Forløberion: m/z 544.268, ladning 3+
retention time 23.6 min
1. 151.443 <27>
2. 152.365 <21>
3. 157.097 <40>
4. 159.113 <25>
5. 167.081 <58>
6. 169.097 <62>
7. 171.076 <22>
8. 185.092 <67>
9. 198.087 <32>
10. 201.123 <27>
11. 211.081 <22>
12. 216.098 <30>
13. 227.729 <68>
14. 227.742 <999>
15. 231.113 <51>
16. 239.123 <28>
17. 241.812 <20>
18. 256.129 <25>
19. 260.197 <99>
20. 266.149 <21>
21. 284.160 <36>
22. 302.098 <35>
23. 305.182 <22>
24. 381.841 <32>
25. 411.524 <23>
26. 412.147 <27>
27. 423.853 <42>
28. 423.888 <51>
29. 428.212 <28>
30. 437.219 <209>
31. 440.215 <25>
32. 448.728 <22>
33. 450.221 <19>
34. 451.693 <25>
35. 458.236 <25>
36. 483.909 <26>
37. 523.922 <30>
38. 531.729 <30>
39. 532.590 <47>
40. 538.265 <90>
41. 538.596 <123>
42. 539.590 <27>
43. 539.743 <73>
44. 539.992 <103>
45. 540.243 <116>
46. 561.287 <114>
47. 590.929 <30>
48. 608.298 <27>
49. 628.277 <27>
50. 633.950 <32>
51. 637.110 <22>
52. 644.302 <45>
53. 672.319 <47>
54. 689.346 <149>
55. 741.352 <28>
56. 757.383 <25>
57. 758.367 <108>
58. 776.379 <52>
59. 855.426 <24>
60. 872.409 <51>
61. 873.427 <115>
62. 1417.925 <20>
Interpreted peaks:
260.20,y(2)
561.29,y(5)
689.35,y(6)
776.38,y(7)
873.43,y(8)
437.22,y(8)(2+)
169.10,b(2)
256.13,b(3)
758.37,b(8)
855.43,b(9)
672.32,y(6)-NH3
428.21,y(8)-H2O(2+)
538.27,precursor-H2O(3+)
538.60,precursor-NH3(3+)
266.15,internal PSV-H2O
284.16,internal PSV
302.10,internal GED
Candidate: APSVSTTNPSQGEDLK
Confidence: highly likely, 90%
Close rivals: none in contention
Modified residues: none
Formula: C67H111N19O28
Theoretical neutral mass: 1629.7846 Da
Share of listed intensity explained: 34%
Order not shown by the fragments: A1-P2, V4-N8, G12-D14, L15-K16

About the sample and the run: Digestion was done with trypsin. For these spectra the fragmentation method was HCD.